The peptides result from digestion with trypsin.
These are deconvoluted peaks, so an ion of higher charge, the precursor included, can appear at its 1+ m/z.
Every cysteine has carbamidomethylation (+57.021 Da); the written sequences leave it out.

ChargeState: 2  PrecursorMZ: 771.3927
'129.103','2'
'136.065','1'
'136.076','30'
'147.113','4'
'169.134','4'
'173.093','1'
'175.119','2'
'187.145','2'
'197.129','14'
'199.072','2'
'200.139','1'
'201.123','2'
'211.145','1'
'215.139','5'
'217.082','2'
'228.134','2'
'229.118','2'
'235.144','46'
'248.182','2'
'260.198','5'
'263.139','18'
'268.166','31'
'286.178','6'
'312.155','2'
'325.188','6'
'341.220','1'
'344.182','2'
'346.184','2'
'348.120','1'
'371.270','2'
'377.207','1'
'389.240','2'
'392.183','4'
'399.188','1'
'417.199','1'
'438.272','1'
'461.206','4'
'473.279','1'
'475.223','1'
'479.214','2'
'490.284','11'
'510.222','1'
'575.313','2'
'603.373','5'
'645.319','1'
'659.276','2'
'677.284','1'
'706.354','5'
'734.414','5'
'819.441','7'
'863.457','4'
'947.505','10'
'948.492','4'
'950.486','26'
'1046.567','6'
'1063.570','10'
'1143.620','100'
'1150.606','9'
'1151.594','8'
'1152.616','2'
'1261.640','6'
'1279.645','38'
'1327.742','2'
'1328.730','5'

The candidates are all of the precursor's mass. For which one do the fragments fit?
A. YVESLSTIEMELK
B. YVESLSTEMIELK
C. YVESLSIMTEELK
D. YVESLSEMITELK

(D)
Compare the matched b and y ions: 11 for A, 11 for B, 11 for C and 14 for D.

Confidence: 0.99
Annotation:
ion	m/z
y1+	147.113
y2+	260.198
y3+	389.240
y4+	490.284
y5+	603.373
y6+	734.414
y7+	863.457
y8+	950.486
y9+	1063.570
y10+	1150.606
y11+	1279.645
b2+	263.139
b3+	392.183
b4+	479.214
y1-H2O+	129.103
y11-H2O+	1261.640
b4-H2O+	461.206
a2+	235.144
internal-IT-CO	187.145
internal-IT-H2O	197.129
internal-ES-H2O	199.072
internal-SL	201.123
internal-IT	215.139
internal-ES	217.082
internal-VE	229.118
internal-ITE	344.182
internal-SEM	348.120
internal-ESLS	417.199
internal-EMIT	475.223
imm(Y)	136.076